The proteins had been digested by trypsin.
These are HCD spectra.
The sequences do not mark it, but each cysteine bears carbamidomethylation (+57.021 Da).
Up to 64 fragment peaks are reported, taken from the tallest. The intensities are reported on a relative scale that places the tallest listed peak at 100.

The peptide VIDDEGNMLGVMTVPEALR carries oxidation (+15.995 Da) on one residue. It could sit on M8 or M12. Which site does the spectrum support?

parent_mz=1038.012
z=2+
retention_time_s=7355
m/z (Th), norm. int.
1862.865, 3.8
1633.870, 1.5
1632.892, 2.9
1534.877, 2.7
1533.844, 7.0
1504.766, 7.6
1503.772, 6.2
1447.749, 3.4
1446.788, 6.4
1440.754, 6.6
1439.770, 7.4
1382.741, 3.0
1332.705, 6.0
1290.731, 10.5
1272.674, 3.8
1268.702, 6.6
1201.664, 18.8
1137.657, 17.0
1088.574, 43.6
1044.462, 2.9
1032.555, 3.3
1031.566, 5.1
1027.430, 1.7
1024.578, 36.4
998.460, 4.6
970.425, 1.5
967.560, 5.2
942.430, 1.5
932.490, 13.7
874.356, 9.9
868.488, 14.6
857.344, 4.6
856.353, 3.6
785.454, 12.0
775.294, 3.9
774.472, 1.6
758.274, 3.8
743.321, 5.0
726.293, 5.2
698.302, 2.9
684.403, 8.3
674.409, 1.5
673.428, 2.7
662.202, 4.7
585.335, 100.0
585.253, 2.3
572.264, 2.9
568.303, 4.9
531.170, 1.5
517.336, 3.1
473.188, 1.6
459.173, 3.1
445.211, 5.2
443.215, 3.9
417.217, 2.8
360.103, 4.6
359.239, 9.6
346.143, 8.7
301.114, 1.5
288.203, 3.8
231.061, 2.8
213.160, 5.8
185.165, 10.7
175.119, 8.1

Assigned site M12: VIDDEGNMLGVM[Oxidation]TVPEALR. Judged by y8 at 932.490, y10 at 1088.574 and y11 at 1201.664, the fit is to M12 and not to M8.

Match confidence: high
Labelled peaks:
175.119 y1
288.203 y2
359.239 y3
585.335 y5
684.403 y6
785.454 y7
932.490 y8
1031.566 y9
1088.574 y10
1201.664 y11
1332.705 y12
1503.772 y14
1862.865 y17
213.160 b2
443.215 b4
572.264 b5
743.321 b7
874.356 b8
1044.462 b10
568.303 y5-NH3
868.488 y8-CH4SO
967.560 y9-CH4SO
1024.578 y10-CH4SO
1137.657 y11-CH4SO
1268.702 y12-CH4SO
1382.741 y13-CH4SO
1439.770 y14-CH4SO
726.293 b7-NH3
856.353 b8-H2O
857.344 b8-NH3
970.425 b9-NH3
1027.430 b10-NH3
185.165 a2
231.061 internal-DD
301.114 internal-EGN
360.103 internal-DDE
417.217 internal-LGVM[Oxidation]
445.211 internal-M[Oxidation]TVP
473.188 internal-IDDE
1504.766 y14 13C